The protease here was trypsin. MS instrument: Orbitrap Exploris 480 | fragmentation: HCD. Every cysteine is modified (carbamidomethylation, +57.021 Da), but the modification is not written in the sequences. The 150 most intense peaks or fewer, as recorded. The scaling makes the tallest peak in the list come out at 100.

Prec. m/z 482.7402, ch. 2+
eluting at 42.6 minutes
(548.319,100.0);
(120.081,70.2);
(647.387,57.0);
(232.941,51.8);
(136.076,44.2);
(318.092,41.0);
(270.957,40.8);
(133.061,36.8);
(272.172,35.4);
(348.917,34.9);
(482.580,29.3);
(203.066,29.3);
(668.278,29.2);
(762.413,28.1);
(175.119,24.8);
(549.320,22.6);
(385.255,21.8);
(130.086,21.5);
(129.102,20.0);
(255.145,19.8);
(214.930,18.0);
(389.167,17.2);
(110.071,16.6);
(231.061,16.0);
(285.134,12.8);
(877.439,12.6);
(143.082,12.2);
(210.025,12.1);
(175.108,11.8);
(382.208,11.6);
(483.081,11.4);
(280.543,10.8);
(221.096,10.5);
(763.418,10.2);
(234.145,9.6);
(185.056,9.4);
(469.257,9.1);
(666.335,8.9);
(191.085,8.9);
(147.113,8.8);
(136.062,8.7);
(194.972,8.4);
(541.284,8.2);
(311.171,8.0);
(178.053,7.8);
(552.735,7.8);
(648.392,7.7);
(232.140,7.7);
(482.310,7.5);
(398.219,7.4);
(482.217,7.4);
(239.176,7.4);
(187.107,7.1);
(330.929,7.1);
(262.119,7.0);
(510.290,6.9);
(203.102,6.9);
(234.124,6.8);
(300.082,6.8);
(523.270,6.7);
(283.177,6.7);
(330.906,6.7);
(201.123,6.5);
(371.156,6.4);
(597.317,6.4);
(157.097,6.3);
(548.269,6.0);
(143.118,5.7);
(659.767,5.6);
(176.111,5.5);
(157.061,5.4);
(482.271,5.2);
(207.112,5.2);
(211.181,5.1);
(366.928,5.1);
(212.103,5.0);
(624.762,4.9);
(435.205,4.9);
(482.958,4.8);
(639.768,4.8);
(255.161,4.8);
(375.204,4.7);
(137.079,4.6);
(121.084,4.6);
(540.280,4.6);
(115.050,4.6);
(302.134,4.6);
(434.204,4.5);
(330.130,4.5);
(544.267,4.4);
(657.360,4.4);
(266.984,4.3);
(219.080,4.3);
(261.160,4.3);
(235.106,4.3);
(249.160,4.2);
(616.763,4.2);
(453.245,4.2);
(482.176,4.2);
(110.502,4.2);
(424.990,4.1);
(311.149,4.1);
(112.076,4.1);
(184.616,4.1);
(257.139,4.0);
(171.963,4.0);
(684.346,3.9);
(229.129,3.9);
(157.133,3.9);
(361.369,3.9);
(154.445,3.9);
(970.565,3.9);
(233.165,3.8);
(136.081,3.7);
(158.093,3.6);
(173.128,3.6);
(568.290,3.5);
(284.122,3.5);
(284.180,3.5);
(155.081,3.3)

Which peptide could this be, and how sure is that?
SN(deam)DVYLPR
Est. probability: 0.99

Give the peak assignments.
[(136.076, "imm Y"), (137.079, "imm Y isotope"), (158.093, "y1-NH3"), (175.119, "y1"), (185.056, "b2-H2O"), (203.066, "b2"), (255.145, "y2-NH3"), (272.172, "y2"), (300.082, "b3-H2O"), (318.092, "b3"), (330.130, "internal N(deam)DV"), (385.255, "y3"), (548.319, "y4"), (549.320, "y4 isotope"), (647.387, "y5"), (648.392, "y5 isotope"), (762.413, "y6"), (763.418, "y6 isotope"), (877.439, "y7")]